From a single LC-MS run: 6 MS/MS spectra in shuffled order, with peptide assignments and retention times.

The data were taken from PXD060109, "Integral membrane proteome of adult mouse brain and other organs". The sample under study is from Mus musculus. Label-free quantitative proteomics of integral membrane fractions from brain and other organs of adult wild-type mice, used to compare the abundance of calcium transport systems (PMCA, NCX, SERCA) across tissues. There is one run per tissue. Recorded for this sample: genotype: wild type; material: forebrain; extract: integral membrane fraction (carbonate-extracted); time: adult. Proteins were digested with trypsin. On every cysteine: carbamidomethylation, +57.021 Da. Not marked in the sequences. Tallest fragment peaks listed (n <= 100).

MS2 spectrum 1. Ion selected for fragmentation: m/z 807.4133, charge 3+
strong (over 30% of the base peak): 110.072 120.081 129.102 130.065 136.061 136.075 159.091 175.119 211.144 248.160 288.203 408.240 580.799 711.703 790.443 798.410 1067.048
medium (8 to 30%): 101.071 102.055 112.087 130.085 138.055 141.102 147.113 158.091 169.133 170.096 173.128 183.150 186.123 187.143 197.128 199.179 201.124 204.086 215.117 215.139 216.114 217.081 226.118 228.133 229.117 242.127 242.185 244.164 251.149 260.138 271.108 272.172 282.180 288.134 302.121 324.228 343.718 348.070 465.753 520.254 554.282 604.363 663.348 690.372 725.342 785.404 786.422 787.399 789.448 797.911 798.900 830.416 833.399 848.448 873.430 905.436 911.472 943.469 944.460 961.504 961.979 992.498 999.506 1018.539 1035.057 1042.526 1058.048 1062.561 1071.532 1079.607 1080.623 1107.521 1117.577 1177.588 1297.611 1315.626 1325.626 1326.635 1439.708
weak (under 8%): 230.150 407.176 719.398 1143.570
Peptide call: WTPIIKDIM[+15.9949]EDTIEDKLDTK, almost certain
Matched peaks:
m/z 129.102: y1-H2O
m/z 1067.048: y18^2+
m/z 248.160: y2
m/z 711.703: y18^3+
m/z 159.091: imm(W)
m/z 260.138: a2
m/z 147.113: y1
m/z 961.979: y16^2+
m/z 848.448: y7
m/z 288.134: b2
m/z 1035.057: y18-CH4SO^2+
m/z 905.436: y15^2+
m/z 1062.561: y9
m/z 102.055: imm(E)
m/z 130.085: y1-NH3
m/z 961.504: y8
m/z 604.363: y5
m/z 324.228: int. PII
m/z 1018.539: y17^2+
m/z 1058.048: y18-H2O^2+
m/z 1177.588: y10
m/z 1117.577: y19^2+
m/z 830.416: y7-H2O
m/z 719.398: y6
m/z 230.150: y2-H2O
Elution time: 114.4 minutes

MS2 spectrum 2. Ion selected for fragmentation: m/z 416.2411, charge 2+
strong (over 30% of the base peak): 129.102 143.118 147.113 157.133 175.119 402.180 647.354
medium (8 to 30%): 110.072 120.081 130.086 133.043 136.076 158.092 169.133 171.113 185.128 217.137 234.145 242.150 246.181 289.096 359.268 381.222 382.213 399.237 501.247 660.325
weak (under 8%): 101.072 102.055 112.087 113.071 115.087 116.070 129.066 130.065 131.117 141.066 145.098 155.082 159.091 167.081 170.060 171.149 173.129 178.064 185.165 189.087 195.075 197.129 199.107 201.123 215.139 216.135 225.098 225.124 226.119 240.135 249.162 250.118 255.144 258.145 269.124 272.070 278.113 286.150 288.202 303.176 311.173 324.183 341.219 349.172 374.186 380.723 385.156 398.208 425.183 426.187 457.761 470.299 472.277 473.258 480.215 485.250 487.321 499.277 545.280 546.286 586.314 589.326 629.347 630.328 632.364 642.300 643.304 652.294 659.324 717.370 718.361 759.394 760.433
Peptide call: AICQLVK, almost certain
Matched peaks:
m/z 157.133: a2
m/z 647.354: y5
m/z 129.102: y1-H2O
m/z 402.180: int. ICQ
m/z 147.113: y1
m/z 130.086: y1-NH3
m/z 185.128: b2
m/z 133.043: imm(C(cam))
m/z 501.247: int. CQLV
m/z 246.181: y2
m/z 359.268: y3
m/z 487.321: y4
m/z 760.433: y6
m/z 101.072: imm(Q)
m/z 380.723: y6^2+
m/z 630.328: y5-NH3
m/z 470.299: y4-NH3
m/z 324.183: y5^2+
m/z 341.219: int. QLV
Elution time: 51.3 minutes

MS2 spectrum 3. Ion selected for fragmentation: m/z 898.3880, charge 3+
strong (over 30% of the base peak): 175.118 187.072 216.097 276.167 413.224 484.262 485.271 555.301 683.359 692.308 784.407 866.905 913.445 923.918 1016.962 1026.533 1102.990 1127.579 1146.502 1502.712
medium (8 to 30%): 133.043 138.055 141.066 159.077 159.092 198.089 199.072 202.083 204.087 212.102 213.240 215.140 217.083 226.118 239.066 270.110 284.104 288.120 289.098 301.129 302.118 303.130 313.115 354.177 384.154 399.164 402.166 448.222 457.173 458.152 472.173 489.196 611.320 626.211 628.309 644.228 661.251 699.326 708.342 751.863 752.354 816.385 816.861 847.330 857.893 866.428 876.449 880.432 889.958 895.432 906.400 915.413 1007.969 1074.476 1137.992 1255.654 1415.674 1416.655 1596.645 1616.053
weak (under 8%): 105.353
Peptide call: ADTNSGDWNTESCQTLETQAAHTR, almost certain
Matched peaks:
m/z 913.445: y8
m/z 784.407: y7
m/z 1127.579: y10
m/z 1026.533: y9
m/z 555.301: y5
m/z 413.224: y3
m/z 484.262: y4
m/z 683.359: y6
m/z 923.918: y16^2+
m/z 1016.962: y17^2+
m/z 216.097: int. TN
m/z 175.118: y1
m/z 276.167: y2
m/z 1102.990: y19^2+
m/z 866.905: y15^2+
m/z 187.072: b2
m/z 1502.712: y13
m/z 1146.502: y20^2+
m/z 1255.654: y11
m/z 915.413: y16-NH3^2+
m/z 751.863: y13^2+
m/z 159.092: imm(W)
m/z 288.120: b3
m/z 1415.674: y12
m/z 489.196: b5
m/z 1137.992: y20-NH3^2+
m/z 895.432: y8-H2O
m/z 816.385: y14^2+
m/z 857.893: y15-H2O^2+
m/z 159.077: a2
m/z 289.098: int. CQ
m/z 199.072: int. DT-H2O
m/z 1074.476: y18^2+
m/z 202.083: int. NS
m/z 303.130: int. TNS
m/z 1007.969: y17-H2O^2+
m/z 661.251: b7
m/z 384.154: b4-H2O
m/z 270.110: b3-H2O
m/z 217.083: int. DT
m/z 644.228: b7-NH3
m/z 847.330: b8
m/z 402.166: b4
m/z 215.140: int. TL
m/z 699.326: y12-H2O^2+
m/z 301.129: int. WN
m/z 708.342: y12^2+
m/z 133.043: imm(C(cam))
m/z 472.173: b5-NH3
m/z 198.089: int. TN-H2O
m/z 448.222: y8-H2O^2+
Elution time: 75.2 minutes

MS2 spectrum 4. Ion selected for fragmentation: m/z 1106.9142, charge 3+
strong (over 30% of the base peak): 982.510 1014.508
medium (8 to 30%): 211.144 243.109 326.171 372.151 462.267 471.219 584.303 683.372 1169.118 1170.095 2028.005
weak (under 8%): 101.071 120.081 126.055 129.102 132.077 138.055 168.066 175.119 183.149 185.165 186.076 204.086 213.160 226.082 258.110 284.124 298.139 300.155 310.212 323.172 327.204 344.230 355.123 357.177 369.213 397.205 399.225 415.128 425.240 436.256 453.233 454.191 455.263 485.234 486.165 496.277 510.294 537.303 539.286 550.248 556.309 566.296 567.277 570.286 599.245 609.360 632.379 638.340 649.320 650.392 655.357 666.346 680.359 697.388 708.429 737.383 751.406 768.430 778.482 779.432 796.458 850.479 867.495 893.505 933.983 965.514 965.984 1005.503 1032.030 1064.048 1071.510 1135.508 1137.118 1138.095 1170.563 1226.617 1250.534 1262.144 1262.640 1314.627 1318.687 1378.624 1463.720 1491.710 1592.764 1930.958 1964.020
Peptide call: LVNQEVLADPLVPPQLTIKDFYM[+15.9949]TDSISR, almost certain
Matched peaks:
m/z 1014.508: y17^2+
m/z 982.510: y17-CH4SO^2+
m/z 1169.118: y20^2+
m/z 584.303: b5
m/z 372.151: int. NQE
m/z 243.109: int. NQ
m/z 471.219: int. VNQE
m/z 2028.005: y17
m/z 326.171: int. DPL
m/z 683.372: b6
m/z 211.144: int. PL
m/z 462.267: y4
m/z 567.277: b5-NH3
m/z 310.212: int. PLV
m/z 397.205: int. LADP
m/z 1005.503: y17-H2O^2+
m/z 1137.118: y20-CH4SO^2+
m/z 185.165: a2
m/z 213.160: b2
m/z 1964.020: y17-CH4SO
m/z 666.346: b6-NH3
m/z 1064.048: y18^2+
m/z 965.984: y16^2+
m/z 455.263: b4
m/z 425.240: int. DPLV
m/z 436.256: int. PPQL
m/z 1135.508: y9
m/z 327.204: b3
m/z 183.149: int. PL-CO
m/z 796.458: b7
m/z 1250.534: y10
m/z 1262.640: y22^2+ isotope
m/z 1226.617: y21^2+
m/z 1378.624: y11
m/z 357.177: int. QEV
m/z 537.303: int. PPQLT
m/z 258.110: int. QE
m/z 779.432: b7-NH3
m/z 323.172: int. PPQ
m/z 556.309: a5
m/z 175.119: y1
m/z 1318.687: y23^2+
m/z 1592.764: y13
m/z 120.081: imm(F)
m/z 933.983: y16-CH4SO^2+
m/z 1071.510: y9-CH4SO
m/z 867.495: b8
m/z 284.124: int. ADP
m/z 1314.627: y11-CH4SO
m/z 1262.144: y22^2+
m/z 300.155: int. LAD
m/z 566.296: b5-H2O
m/z 1491.710: y12
m/z 399.225: int. VLAD
m/z 632.379: int. PLVPPQ
m/z 1930.958: y16
m/z 101.071: imm(Q)
Elution time: 134.3 minutes

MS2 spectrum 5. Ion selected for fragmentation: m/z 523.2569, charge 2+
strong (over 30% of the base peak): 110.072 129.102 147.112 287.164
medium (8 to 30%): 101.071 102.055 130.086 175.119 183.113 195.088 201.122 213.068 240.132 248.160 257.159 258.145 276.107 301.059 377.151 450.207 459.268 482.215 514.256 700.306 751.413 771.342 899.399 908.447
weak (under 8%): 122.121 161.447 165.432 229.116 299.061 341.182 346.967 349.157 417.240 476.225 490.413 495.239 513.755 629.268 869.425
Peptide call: HGGDYVAAQK, almost certain
Matched peaks:
m/z 110.072: imm(H)
m/z 129.102: y1-H2O
m/z 147.112: y1
m/z 514.256: p-H2O^2+
m/z 130.086: y1-NH3
m/z 258.145: y2-NH3
m/z 101.071: imm(Q)
m/z 771.342: b8
m/z 700.306: b7
m/z 195.088: b2
m/z 908.447: y9
m/z 257.159: y2-H2O
m/z 899.399: b9
m/z 450.207: b9^2+
m/z 629.268: b6
Elution time: 21.0 minutes

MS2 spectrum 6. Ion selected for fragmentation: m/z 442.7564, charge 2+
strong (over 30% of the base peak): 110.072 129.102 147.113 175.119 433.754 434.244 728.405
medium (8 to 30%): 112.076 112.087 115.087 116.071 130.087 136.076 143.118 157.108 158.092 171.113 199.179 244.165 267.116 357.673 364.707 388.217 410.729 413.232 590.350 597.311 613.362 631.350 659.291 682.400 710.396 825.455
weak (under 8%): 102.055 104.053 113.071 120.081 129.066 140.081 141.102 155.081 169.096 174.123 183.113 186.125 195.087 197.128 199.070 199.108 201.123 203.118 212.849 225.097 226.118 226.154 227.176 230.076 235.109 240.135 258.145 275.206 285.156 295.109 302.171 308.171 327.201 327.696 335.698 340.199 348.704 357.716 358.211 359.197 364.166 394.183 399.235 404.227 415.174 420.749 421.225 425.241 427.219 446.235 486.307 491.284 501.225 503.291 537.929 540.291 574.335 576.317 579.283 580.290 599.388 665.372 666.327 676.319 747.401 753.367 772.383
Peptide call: RPGATGGLR, almost certain
Matched peaks:
m/z 434.244: p-NH3^2+
m/z 728.405: y8
m/z 175.119: y1
m/z 433.754: p-H2O^2+
m/z 157.108: y1-H2O
m/z 710.396: b8
m/z 158.092: y1-NH3
m/z 682.400: a8
m/z 597.311: b7
m/z 112.087: imm(R-NH3)
m/z 364.707: y8^2+
m/z 631.350: y7
m/z 580.290: b7-NH3
m/z 503.291: y5
m/z 574.335: y6
m/z 540.291: b6
m/z 226.118: int. PGA
Elution time: 20.9 minutes